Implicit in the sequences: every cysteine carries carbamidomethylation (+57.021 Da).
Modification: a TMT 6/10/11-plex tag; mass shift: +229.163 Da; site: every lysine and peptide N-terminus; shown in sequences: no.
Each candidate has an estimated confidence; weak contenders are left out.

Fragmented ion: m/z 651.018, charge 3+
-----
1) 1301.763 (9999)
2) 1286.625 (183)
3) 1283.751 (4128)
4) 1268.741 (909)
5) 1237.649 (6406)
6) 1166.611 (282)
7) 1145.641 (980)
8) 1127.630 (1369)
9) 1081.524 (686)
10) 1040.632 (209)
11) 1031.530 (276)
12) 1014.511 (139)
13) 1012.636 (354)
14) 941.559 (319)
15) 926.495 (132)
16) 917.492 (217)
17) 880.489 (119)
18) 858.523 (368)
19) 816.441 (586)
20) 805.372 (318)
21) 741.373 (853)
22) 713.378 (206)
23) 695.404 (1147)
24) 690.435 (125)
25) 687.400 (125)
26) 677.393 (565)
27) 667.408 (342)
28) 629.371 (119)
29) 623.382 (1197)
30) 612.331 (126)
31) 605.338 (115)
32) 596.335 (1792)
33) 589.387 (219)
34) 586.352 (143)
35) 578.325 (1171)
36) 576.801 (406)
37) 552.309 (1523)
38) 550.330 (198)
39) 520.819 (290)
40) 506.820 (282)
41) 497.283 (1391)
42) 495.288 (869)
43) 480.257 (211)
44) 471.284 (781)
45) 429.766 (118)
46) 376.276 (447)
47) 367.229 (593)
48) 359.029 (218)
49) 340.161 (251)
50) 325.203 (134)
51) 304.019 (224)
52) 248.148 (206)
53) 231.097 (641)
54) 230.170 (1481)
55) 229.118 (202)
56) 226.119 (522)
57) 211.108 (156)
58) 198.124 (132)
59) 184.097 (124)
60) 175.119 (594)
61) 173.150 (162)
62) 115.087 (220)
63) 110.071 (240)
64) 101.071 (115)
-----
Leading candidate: HQTVPQNTGGKNPD
Assignment confidence: confident
Mods: only the fixed ones; Chemical formula: C77[13C]8H137N23[15N]2O27; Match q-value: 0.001; Source protein: Serotransferrin (TF, P02787); Protein positions: 554-567; Observed mass: 1950.032 Da; Specificity: one end was not made by the enzyme; Residues the ladder does not order: P5-Q6, G9-N12, P13-D14
Annotation: imm(Q) (101.07), imm(H) (110.07), whole tag (230.17), y2 (231.10), b2^2 (248.15), b1 (367.23), b2 (495.29), b3-18 (578.33), b3 (596.34), a4 (667.41), b4-18 (677.39), b4 (695.40), y6 (816.44), y7 (917.49), y8-17 (1014.51), y8 (1031.53)

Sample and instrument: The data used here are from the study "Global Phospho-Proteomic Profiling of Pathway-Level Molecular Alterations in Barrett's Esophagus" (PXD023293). Species sampled: Homo sapiens. The protease used was trypsin. The instrument in this experiment was Q Exactive HF-X. Charge deconvolution was applied to those fragments whose charge was readable.